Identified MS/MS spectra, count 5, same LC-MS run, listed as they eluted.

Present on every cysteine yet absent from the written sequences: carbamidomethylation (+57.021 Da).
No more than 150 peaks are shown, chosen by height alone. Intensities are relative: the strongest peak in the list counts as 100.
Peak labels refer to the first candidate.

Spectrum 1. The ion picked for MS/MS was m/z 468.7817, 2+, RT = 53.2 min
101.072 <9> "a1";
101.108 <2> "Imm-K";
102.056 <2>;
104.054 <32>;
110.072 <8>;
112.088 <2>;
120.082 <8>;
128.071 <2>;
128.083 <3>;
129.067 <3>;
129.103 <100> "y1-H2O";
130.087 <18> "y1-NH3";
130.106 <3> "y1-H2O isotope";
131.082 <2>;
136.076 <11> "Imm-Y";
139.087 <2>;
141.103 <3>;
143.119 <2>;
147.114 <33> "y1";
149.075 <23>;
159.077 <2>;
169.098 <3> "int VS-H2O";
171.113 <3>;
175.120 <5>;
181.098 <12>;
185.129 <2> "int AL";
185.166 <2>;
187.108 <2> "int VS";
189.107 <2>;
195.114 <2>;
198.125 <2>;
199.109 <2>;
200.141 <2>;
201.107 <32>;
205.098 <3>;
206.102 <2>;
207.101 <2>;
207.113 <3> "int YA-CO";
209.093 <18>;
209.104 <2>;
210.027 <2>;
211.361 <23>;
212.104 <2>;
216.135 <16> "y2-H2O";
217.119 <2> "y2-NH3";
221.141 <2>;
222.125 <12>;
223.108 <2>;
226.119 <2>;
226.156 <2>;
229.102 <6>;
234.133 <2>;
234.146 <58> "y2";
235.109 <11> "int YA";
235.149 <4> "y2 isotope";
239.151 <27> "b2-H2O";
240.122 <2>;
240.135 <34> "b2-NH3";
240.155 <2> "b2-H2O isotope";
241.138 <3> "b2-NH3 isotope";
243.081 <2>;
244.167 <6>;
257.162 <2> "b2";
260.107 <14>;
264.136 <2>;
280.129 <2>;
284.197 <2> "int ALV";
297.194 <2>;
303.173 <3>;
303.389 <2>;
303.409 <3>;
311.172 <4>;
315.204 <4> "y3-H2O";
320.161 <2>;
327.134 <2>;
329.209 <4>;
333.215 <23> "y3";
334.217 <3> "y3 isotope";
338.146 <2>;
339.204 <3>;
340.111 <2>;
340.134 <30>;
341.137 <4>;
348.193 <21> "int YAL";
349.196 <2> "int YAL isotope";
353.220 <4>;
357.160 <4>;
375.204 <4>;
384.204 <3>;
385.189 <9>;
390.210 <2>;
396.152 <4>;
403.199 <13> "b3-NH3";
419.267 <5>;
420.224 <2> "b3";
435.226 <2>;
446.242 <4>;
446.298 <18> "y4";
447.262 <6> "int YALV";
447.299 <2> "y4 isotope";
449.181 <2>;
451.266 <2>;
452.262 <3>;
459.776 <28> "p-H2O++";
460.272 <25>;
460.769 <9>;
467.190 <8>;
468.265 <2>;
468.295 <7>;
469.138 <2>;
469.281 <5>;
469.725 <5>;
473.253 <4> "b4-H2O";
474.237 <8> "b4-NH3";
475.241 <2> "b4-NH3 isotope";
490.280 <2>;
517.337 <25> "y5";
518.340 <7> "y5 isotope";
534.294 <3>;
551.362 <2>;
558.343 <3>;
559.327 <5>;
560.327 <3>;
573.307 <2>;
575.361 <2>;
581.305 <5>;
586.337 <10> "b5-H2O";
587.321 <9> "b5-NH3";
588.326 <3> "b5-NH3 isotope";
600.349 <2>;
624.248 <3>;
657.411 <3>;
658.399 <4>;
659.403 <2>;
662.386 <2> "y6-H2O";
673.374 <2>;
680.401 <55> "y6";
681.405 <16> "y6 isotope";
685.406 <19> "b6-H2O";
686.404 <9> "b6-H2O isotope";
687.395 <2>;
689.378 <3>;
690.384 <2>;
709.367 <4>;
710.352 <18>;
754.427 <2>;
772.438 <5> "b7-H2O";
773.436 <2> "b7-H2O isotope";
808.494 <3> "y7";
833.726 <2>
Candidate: QKYALVSK
Match probability: 0.99
Theoretical neutral mass: 935.5440 Da
Mass error: +5.2 ppm
Bonds covered: 7 of 7
Measured neutral mass: 935.549 Da

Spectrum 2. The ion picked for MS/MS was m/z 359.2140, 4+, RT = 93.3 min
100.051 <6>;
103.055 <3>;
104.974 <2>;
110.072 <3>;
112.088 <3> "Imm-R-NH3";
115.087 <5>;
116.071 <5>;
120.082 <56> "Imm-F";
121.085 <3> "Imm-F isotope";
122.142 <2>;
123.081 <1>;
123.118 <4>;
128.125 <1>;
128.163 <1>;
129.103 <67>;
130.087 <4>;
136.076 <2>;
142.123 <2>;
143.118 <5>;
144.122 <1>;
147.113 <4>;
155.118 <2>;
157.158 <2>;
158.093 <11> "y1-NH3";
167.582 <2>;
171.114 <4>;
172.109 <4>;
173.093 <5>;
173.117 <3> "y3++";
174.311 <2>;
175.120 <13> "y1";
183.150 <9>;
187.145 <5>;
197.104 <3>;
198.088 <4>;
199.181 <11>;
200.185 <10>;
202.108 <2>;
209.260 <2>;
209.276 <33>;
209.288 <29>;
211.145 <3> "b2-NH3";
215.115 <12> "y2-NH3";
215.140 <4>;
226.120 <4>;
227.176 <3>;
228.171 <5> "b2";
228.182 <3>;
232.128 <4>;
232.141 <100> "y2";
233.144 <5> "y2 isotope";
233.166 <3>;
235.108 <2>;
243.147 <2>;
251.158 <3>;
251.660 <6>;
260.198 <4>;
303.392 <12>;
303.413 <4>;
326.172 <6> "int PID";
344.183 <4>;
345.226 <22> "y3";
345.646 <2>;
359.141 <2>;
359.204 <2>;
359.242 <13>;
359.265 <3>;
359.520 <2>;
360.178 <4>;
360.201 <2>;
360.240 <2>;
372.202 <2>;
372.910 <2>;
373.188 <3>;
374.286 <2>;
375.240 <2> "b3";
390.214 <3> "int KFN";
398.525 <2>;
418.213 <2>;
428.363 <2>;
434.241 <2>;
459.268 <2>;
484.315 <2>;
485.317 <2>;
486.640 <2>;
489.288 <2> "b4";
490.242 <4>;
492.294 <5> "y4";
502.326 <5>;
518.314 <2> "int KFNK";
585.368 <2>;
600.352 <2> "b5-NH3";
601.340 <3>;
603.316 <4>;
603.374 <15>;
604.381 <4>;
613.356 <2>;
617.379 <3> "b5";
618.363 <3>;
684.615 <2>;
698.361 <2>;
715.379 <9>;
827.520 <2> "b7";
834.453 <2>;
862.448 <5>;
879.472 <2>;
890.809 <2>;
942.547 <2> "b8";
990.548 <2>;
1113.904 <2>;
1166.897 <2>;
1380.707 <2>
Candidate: VKFNKPIDFIGR
Match probability: 0.98
Theoretical neutral mass: 1432.8191 Da
Mass error: +5.4 ppm
Bonds covered: 9 of 11
Measured neutral mass: 1432.827 Da

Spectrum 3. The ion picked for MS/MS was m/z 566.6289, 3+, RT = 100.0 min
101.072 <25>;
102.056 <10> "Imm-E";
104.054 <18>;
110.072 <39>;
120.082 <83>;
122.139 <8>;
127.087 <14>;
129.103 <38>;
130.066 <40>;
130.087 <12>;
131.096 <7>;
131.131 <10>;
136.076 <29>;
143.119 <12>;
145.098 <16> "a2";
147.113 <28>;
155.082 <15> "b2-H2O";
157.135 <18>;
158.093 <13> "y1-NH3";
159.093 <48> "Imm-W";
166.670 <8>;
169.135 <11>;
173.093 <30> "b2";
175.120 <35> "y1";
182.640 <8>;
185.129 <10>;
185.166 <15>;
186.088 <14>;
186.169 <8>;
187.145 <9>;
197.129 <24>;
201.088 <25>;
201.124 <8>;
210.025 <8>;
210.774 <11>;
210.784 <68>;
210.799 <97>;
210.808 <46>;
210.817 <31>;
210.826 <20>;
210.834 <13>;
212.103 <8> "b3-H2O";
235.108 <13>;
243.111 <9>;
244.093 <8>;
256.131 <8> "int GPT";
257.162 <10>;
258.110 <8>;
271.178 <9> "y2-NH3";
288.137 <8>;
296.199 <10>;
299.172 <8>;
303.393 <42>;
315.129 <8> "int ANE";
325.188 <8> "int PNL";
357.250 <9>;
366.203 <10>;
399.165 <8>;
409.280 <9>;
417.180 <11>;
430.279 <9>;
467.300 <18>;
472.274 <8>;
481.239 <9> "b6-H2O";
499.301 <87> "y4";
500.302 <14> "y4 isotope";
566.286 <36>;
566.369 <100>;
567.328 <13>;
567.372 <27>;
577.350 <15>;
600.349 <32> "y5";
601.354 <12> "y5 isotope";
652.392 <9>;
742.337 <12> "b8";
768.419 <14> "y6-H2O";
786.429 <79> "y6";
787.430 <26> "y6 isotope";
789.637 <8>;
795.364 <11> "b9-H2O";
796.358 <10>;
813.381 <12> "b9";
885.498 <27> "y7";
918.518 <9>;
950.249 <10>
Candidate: TAGPTANEAVWTPNLR
Match probability: 0.90
Theoretical neutral mass: 1696.8533 Da
Mass error: +6.8 ppm
Bonds covered: 7 of 15
Measured neutral mass: 1696.865 Da

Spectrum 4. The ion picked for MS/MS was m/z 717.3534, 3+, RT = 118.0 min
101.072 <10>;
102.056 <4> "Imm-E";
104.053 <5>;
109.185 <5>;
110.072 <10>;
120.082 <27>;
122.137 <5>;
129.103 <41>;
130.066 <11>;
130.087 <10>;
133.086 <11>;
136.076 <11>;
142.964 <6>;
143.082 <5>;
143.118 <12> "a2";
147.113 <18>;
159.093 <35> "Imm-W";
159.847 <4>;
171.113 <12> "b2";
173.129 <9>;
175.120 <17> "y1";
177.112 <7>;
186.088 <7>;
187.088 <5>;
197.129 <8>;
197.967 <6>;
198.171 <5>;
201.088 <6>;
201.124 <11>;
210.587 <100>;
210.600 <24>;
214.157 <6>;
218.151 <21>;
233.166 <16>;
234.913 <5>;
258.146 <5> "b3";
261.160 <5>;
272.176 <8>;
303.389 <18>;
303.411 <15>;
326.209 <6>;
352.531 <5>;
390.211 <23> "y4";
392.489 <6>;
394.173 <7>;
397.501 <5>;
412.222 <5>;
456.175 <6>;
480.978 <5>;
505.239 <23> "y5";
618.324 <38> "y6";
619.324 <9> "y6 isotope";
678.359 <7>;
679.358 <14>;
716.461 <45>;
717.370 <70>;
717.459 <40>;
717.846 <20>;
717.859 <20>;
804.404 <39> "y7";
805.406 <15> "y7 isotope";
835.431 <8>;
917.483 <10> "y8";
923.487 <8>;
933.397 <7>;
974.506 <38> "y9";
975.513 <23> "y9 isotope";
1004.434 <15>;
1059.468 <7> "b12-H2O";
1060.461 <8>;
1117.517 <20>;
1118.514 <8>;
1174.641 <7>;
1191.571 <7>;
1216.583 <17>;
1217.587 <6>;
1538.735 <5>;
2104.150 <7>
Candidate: VASEDSGASTATVGLWIDAGSR
Match probability: 0.90
Theoretical neutral mass: 2149.0287 Da
Mass error: +4.5 ppm
Bonds covered: 9 of 21
Measured neutral mass: 2149.038 Da

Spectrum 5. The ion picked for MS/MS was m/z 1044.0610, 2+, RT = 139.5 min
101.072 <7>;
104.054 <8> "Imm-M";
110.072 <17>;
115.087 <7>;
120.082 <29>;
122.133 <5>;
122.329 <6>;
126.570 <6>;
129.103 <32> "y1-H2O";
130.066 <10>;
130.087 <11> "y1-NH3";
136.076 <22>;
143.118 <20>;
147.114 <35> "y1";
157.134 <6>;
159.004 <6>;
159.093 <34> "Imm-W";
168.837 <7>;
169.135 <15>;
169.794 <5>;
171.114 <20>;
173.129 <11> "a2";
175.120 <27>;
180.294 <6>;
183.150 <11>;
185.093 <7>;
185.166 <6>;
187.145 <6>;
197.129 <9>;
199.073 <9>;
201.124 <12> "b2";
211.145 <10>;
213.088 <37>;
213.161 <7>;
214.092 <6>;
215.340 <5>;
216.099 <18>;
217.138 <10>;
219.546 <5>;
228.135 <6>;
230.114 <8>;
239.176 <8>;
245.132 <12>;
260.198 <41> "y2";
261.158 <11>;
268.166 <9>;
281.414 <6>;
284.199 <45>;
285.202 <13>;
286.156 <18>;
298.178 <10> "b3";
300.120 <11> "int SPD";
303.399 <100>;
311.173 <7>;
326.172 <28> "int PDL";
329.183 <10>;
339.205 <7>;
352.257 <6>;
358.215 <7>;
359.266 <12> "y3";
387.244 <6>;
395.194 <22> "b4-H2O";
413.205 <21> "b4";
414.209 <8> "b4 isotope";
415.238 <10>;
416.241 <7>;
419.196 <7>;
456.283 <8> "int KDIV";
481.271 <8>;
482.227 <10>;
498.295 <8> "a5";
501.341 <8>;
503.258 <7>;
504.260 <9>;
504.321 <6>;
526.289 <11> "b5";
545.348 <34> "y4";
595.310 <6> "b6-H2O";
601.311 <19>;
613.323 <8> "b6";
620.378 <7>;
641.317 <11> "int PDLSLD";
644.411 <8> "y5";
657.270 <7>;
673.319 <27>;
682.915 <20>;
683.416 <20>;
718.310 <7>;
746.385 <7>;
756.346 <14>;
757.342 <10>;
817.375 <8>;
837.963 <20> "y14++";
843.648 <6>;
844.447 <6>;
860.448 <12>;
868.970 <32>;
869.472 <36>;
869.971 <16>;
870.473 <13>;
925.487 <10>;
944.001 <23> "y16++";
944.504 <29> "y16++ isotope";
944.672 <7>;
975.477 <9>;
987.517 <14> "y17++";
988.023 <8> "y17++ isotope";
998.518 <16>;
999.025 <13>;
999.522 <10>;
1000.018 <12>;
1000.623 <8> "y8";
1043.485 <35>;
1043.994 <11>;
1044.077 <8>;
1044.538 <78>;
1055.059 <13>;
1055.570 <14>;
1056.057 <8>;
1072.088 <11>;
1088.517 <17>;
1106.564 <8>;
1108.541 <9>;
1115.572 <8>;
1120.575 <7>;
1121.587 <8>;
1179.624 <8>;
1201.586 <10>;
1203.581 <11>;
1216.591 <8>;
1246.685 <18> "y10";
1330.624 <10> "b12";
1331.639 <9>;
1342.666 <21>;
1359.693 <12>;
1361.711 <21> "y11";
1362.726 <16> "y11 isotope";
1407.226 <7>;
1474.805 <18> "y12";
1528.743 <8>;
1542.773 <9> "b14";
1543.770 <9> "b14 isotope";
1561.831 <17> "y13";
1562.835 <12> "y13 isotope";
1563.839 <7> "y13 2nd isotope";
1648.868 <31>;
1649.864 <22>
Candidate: LSPDLSLDDMKDIVWVIK
Match probability: 0.99
Theoretical neutral mass: 2086.1020 Da
Mass error: +2.6 ppm
Bonds covered: 15 of 17
Measured neutral mass: 2086.107 Da

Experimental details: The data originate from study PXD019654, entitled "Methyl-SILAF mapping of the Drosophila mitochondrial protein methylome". Sample from Drosophila melanogaster. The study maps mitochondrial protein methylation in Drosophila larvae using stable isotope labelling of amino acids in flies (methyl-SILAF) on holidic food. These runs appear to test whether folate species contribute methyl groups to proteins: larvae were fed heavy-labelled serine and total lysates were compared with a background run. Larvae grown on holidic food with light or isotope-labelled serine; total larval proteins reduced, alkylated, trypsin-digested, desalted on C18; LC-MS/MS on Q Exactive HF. Digestion: trypsin. The fragmentation method was HCD.